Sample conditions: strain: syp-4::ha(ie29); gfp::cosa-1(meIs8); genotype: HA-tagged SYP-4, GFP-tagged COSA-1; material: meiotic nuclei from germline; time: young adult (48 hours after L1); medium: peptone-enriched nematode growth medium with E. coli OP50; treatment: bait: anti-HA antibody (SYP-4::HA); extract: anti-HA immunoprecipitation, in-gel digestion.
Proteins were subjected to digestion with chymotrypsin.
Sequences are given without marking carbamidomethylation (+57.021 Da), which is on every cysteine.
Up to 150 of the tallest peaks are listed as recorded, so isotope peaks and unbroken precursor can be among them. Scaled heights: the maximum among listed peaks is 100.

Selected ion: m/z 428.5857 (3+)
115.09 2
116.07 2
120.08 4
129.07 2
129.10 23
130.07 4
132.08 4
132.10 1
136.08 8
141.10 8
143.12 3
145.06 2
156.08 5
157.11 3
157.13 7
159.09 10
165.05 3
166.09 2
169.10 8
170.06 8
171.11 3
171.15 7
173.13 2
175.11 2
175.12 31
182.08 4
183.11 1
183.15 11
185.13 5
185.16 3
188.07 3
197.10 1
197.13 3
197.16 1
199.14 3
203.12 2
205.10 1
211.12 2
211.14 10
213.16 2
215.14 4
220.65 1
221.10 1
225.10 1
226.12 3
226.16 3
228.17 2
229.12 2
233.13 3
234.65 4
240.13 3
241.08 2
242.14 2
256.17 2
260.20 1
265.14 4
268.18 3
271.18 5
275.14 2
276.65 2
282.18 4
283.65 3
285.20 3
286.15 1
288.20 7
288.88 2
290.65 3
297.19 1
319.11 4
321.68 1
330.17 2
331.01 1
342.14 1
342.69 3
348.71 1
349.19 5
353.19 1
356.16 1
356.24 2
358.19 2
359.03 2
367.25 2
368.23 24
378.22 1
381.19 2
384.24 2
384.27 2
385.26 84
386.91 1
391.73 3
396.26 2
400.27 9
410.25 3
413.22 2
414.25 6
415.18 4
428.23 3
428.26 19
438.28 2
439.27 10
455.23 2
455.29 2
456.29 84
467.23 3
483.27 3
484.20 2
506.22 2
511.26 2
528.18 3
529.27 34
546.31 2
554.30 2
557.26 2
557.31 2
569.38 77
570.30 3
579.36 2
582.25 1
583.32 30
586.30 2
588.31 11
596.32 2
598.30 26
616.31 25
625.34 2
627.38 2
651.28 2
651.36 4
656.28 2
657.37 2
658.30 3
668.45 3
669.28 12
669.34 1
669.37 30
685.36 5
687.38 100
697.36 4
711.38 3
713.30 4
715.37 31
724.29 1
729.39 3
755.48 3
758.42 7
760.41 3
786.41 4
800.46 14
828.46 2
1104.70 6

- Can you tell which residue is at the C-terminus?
  R, arginine.

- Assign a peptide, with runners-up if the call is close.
  1. RKEDSVIAPIR (99%)

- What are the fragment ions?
  y1 = 175.12, y2 = 288.20, y3 = 385.26, y4 = 456.29, y5 = 569.38, y6 = 668.45, y7 = 755.48, b2 = 285.20, b3 = 414.25, b4 = 529.27, b4++ = 265.14, b5 = 616.31, b6 = 715.37, b6++ = 358.19, b7 = 828.46, y1-H2O = 157.11, y2-NH3 = 271.18, y3-H2O = 367.25, y3-NH3 = 368.23, y4-H2O = 438.28, y4-NH3 = 439.27, b2-NH3 = 268.18, b4-H2O = 511.26, b5-H2O = 598.30, b6-H2O = 697.36, b6-H2O++ = 349.19, b10-H2O++ = 546.31, a5 = 588.31, a6 = 687.38, a7 = 800.46, AP-CO internal = 141.10, IA-CO internal = 157.13, AP internal = 169.10, PI-CO internal = 183.15, IA internal = 185.13, VI-CO internal = 185.16, PI internal = 211.14, VI internal = 213.16, IAP internal = 282.18

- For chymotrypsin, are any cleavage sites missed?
  No, none.

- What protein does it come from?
  Cytochrome c oxidase subunit 4 (cox-4, Q9U329), residues 60 to 70.